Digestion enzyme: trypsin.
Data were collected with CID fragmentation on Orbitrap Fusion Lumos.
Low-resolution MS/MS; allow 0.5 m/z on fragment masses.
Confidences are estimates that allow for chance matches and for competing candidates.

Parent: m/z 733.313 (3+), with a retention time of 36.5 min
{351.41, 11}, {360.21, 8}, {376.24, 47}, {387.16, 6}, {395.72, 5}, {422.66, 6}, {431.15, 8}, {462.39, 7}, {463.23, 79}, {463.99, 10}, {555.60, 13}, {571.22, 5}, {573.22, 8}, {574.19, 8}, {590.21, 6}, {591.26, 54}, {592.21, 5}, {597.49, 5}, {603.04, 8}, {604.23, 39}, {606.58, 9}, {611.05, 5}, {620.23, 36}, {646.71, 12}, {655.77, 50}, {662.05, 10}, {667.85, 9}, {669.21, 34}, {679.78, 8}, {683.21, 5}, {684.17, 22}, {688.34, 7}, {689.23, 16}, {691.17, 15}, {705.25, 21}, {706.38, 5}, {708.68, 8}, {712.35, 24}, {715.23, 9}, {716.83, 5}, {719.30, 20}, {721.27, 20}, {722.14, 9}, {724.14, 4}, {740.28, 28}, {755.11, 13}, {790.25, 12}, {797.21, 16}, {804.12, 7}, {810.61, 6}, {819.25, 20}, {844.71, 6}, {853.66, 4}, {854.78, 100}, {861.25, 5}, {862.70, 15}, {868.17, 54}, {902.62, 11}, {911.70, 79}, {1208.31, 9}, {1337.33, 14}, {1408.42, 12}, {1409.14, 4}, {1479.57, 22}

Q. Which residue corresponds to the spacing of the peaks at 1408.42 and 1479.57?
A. The spacing comes out at 71.15. That corresponds to alanine (A), residue mass 71.04.

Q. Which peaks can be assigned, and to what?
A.
mz,ion
376.24,y1
463.23,y2
591.26,y3
719.30,y4
360.21,y4^2
790.25,y5
395.72,y5^2
431.15,y6^2
684.17,b4
797.21,b5
1208.31,b8
1337.33,b9
669.21,b9^2
1408.42,b10
1479.57,b11
740.28,b11^2
804.12,b12^2
868.17,b13^2
911.70,b14^2
573.22,y3-18
574.19,y3-17
708.68,y11-98^2
555.60,b8-98^2
620.23,b9-98^2
655.77,b10-98^2
691.17,b11-98^2
755.11,b12-98^2
819.25,b13-98^2
862.70,b14-98^2
592.21,y3 iso1

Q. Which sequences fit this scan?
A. [TMT6plex]-GDS[Phospho]DIS[Phospho]DEEAAQQSK[TMT6plex] (prob. 0.99)

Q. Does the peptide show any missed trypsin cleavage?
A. It has none.